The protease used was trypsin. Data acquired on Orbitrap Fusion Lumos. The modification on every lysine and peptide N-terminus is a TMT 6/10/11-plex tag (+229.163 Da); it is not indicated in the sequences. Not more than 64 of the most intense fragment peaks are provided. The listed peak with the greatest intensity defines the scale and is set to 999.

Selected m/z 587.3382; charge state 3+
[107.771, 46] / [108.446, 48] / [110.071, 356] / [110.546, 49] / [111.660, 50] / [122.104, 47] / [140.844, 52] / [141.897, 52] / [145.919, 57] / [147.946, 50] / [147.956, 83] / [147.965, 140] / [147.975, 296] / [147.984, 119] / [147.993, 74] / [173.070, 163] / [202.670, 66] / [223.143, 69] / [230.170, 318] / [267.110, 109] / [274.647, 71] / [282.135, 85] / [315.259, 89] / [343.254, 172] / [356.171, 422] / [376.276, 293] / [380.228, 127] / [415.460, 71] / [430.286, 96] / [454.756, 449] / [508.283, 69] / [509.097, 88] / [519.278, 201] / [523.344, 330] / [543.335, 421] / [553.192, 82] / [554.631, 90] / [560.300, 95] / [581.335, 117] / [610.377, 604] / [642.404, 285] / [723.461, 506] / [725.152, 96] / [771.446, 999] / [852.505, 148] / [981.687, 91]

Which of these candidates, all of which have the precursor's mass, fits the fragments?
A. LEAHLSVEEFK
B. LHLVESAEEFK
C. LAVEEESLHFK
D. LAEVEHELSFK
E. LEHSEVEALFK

LAEVEHELSFK, candidate D. The matched b and y ions number 4 for A, 3 for B, 5 for C, 11 for D and 3 for E.

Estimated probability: 99%
Fragment annotation: 110.071 imm(H), 230.170 whole tag, 267.110 int EH, 315.259 a1+, 343.254 b1+, 376.276 y1+, 454.756 b6++, 519.278 b7++, 523.344 y2+, 543.335 b3+, 581.335 precursor-H2O+++, 610.377 y3+, 642.404 b4+, 723.461 y4+, 771.446 b5+, 852.505 y5+